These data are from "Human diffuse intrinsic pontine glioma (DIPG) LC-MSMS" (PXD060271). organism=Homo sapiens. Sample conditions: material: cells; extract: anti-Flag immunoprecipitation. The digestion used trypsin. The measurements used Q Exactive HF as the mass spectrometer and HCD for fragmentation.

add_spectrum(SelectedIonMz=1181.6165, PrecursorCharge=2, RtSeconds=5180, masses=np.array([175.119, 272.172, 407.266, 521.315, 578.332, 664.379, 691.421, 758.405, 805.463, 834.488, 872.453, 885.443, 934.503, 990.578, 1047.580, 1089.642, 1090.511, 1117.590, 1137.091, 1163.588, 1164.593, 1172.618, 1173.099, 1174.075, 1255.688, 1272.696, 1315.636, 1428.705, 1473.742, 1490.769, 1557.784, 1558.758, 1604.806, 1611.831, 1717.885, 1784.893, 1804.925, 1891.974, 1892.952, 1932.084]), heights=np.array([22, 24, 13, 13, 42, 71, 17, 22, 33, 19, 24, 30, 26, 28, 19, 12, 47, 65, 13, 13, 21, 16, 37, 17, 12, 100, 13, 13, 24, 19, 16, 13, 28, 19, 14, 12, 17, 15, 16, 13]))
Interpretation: KVNESSLNW(+31.99)PQLENIGNFIK
Confidence in the match: 90%
Modified residues: dioxidation on W9
Formula: C105H164N28O34
Calculated mass: 2361.1965 Da
Bond coverage: 13 of 19
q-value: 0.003
Protein match: Calponin-3 (CNN3, Q15417)
Residues: 72-91
Species: Homo sapiens
Order not shown by the fragments: K1-E4, P10-Q11, F18-K20
Labelled peaks: 407.266 = y(3); 521.315 = y(4); 578.332 = y(5); 691.421 = y(6); 758.405 = b(7); 805.463 = y(7); 872.453 = b(8); 934.503 = y(8); 1047.580 = y(9); 1090.511 = b(9); 1172.618 = parent-H2O(2+); 1173.099 = parent-NH3(2+); 1255.688 = y(11)-NH3; 1272.696 = y(11); 1315.636 = b(11); 1428.705 = b(12); 1473.742 = y(12)-NH3; 1490.769 = y(12); 1557.784 = b(13); 1604.806 = y(13); 1717.885 = y(14); 1784.893 = b(15); 1804.925 = y(15); 1891.974 = y(16)